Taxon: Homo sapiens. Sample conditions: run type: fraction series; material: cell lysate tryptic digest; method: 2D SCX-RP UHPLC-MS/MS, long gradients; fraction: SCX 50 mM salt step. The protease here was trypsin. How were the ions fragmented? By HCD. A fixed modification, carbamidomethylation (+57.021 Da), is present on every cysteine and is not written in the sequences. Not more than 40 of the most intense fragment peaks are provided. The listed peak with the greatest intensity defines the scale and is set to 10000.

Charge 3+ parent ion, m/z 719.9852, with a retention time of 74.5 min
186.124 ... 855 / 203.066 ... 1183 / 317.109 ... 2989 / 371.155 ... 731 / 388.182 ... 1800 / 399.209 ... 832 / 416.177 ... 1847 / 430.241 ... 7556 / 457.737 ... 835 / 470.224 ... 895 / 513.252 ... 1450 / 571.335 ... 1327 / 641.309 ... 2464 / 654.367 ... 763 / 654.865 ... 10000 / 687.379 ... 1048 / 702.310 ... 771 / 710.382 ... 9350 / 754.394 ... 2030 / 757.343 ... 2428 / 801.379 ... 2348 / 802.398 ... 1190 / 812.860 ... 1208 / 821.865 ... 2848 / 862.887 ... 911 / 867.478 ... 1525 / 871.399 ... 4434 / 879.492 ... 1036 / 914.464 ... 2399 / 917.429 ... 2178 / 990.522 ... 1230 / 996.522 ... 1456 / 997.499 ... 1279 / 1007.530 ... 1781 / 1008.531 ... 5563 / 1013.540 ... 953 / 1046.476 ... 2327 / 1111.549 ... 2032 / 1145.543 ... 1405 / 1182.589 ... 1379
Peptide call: SDNVVEGNCADELLQNSHR at M+1 (90%)
Mods: only the fixed ones | Chemical formula: C85H137N29O35S | Theoretical neutral mass: 2155.9553 Da | Backbone bonds with an ion: 13 of 18 | From protein: Glutamyl-tRNA(Gln) amidotransferase subunit C, mitochondrial (GATC, O43716) | Residues: 91-109
Assignments: 399.209 y3+, 513.252 y4+, 641.309 y5+, 754.394 y6+, 867.478 y7+, 996.522 y8+, 1111.549 y9+, 1182.589 y10+, 757.343 y13++, 821.865 y14++, 871.399 y15++, 203.066 b2+, 317.109 b3+, 416.177 b4+, 812.860 y14-H2O++, 862.887 y15-NH3++, 388.182 a4+